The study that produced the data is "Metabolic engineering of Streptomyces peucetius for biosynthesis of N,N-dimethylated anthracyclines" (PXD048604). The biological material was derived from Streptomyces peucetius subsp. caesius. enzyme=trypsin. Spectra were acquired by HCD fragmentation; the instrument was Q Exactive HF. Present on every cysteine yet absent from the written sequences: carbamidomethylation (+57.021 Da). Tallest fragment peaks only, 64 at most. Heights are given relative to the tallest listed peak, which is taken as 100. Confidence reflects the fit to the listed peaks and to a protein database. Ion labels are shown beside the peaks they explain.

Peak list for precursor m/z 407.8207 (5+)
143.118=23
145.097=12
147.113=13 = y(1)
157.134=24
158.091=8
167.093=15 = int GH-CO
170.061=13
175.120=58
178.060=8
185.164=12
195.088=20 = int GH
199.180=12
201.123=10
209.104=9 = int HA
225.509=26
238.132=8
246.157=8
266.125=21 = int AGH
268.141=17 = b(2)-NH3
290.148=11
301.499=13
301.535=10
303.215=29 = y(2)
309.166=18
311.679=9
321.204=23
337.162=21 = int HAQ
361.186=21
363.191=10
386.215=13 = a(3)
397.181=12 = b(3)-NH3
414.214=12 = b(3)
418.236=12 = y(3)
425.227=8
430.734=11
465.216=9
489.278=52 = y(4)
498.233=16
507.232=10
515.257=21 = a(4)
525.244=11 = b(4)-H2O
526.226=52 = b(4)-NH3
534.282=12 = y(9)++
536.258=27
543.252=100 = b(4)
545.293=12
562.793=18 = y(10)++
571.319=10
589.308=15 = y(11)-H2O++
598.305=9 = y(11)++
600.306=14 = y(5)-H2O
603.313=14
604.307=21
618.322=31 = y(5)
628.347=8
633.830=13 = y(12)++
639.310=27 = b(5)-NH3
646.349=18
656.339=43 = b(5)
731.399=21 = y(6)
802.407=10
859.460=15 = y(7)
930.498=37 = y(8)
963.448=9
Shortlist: {"QREEIIAAGHAQIEADRK": "85%", "QREEIIAAGHAQLEADRK": "15%"}
The I/L forms fit the peaks equally well.
PTMs: none | Theoretical neutral mass: 2034.0606 Da | Precursor mass error: +3.2 ppm | Intensity explained: 57% | Backbone bonds with an ion: 15 of 17 | Protein match: ATP synthase subunit b (atpF, A0ABY6IEN9) | Protein positions: 113-130 | Neutral mass: 2034.067 Da | Order taken from the database: Q1-E3